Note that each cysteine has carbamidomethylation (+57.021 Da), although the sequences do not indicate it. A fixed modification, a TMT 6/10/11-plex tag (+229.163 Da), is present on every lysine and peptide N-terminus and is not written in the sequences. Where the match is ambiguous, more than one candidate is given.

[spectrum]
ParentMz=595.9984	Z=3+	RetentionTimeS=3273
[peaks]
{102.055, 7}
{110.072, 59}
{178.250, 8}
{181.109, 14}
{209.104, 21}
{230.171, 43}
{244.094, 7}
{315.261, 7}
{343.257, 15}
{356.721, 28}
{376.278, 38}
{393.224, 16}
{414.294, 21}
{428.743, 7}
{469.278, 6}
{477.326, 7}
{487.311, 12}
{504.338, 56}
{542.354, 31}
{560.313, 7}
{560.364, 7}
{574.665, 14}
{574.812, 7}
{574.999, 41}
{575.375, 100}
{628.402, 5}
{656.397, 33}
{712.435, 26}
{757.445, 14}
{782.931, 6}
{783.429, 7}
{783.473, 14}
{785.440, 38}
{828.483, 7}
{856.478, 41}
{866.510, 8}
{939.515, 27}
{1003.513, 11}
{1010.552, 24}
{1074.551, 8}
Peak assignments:
102.055	E immonium
110.072	H immonium
181.109	int(AH-CO)
209.104	int(AH)
230.171	whole tag
244.094	int(NE)
315.261	a1
343.257	b1
356.721	y4++
376.278	y1
414.294	b2
487.311	y2-NH3
504.338	y2
542.354	b3
574.665	p-CH4SO+++
575.375	y3
628.402	a4
656.397	b4
712.435	y4
757.445	a5
783.473	y5
785.440	b5
828.483	a6
856.478	b6
866.510	y6-CH4SO
939.515	b7-CH4SO
1003.513	b7
1010.552	b8-CH4SO
1074.551	b8
Putative peptide: LAQNEAM[+15.9949]AHAQK (confidence 0.99)
Mods: oxidation on M7
Precursor error: +7.0 ppm
Bonds covered: 11 of 11
Source protein: Dak phosphatase (Dhaf_3837, B8FS65)
Location: 307-318
Organism: Desulfitobacterium hafniense
Cleavage: one end was not made by the enzyme

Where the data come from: The sample material stems from Desulfitobacterium hafniense DCB-2. Conditions of this sample: strain: DCB-2; material: cells; extract: OFF-Gel peptide fraction; fraction: 09. The protease used was trypsin. How were the spectra acquired? On Orbitrap Fusion Lumos, using HCD.